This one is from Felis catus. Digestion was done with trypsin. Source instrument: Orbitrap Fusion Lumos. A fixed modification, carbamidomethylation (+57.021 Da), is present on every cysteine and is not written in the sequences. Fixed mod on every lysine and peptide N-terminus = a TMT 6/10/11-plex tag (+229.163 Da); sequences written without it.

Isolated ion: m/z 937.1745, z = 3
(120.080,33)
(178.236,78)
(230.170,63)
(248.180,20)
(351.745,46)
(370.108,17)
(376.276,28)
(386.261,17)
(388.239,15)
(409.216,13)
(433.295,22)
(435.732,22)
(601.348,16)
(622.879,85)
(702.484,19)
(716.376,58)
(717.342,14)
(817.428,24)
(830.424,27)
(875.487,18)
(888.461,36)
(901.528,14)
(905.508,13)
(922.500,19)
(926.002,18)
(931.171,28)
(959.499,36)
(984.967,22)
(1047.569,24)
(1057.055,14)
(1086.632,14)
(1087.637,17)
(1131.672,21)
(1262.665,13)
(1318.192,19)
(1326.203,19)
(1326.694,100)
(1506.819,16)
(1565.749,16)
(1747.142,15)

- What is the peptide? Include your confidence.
  1. GTGGVDTAATGSVFDISNLDRLGK	99%

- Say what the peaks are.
  376.276 y(1)+
433.295 y(2)+
702.484 y(4)+
351.745 y(4)++
1131.672 y(8)+
622.879 y(9)++
875.487 y(14)++
926.002 y(15)++
1047.569 y(18)++
388.239 b(2)+
601.348 b(5)+
716.376 b(6)+
817.428 b(7)+
888.461 b(8)+
959.499 b(9)+
1565.749 b(15)+
931.171 p-H2O+++
120.080 immonium F
230.170 cleaved tag

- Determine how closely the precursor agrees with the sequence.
  The error is -0.2 ppm relative to the theoretical m/z of 937.1747.

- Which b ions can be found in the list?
  b2, b5, b6, b7, b8, b9 and b15.

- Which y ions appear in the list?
  y1, y2, y4, y8, y9, y14, y15 and y18.